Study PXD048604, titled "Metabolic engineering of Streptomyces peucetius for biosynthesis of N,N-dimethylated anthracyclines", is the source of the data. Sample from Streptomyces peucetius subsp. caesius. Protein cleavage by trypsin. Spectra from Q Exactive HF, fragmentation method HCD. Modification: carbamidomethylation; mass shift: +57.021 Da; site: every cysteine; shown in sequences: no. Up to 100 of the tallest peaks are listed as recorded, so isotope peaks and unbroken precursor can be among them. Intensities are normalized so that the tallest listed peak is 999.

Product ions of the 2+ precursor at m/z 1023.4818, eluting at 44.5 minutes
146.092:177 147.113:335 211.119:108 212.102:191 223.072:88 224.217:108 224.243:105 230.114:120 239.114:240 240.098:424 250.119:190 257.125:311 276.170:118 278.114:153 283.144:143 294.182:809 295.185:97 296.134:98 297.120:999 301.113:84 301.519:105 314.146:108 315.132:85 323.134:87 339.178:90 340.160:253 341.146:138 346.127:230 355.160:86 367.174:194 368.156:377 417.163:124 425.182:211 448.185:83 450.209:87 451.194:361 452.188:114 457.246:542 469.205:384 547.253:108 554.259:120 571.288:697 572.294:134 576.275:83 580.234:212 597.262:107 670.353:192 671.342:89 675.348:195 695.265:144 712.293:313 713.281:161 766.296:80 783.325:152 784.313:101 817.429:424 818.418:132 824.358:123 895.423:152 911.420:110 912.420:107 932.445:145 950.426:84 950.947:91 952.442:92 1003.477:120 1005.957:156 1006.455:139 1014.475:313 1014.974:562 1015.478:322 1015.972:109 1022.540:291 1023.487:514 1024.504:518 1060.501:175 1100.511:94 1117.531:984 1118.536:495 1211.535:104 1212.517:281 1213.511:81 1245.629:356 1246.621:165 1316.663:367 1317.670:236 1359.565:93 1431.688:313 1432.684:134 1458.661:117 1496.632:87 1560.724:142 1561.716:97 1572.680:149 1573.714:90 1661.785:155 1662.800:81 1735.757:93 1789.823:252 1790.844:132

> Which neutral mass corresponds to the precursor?
2044.949 Da; that is (m/z − 1.00728) times 2.

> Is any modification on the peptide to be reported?
No, nothing to report.

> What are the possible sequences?
QQGATEDAKGGADFVNYFK [99%]

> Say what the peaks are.
y1+ +K 147.113, y2+ +F 294.182, y3+ +Y 457.246, y4+ +N 571.288, y5+ +V 670.353, y6+ +F 817.429, y7+ +D 932.445, y8+ +A 1003.477, y9+ +G 1060.501, y10+ +G 1117.531, y11+ +K 1245.629, y12+ +A 1316.663, y13+ +D 1431.688, y14+ +E 1560.724, y15+ +T 1661.785, y17+ +GA 1789.823, y17++ 895.423, b2+ +QQ 257.125, b3+ +G 314.146, b18++ 950.426, y2-H2O+ 276.170, y4-NH3+ 554.259, y10-NH3+ 1100.511, y18-NH3++ 950.947, b2-H2O+ 239.114, b2-NH3+ 240.098, b3-H2O+ 296.134, b3-NH3+ 297.120, b4-H2O+ 367.174, b4-NH3+ 368.156, b5-NH3+ 469.205, b6-H2O+ 597.262, b7-H2O+ 712.293, b7-NH3+ 713.281, b8-H2O+ 783.325, b8-NH3+ 784.313, b9-H2O+ 911.420, b13-H2O+ 1211.535, b13-NH3+ 1212.517, b14-NH3+ 1359.565, b15-NH3+ 1458.661, b16-NH3+ 1572.680, b17-NH3+ 1735.757, prec-H2O++ 1014.475, prec-NH3++ 1014.974, prec++ 1023.487, GAT-H2O internal 212.102, GAT internal 230.114, NY-CO internal 250.119, NY internal 278.114, GGAD internal 301.113, TED internal 346.127, ATED internal 417.163, NYF internal 425.182, y2+ iso1 295.185, y4+ iso1 572.294, b9-H2O+ iso1 912.420, prec-NH3++ iso1 1015.478, prec-NH3++ iso2 1015.972, y10+ iso1 1118.536, b13-NH3+ iso1 1213.511, y11+ iso1 1246.621, y12+ iso1 1317.670, y13+ iso1 1432.684, y14+ iso1 1561.716, y15+ iso1 1662.800

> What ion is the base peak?
The annotation at m/z 297.120 is b3-NH3+, which stands for the first 3 residues (QQG), charge 1+ after loss of ammonia.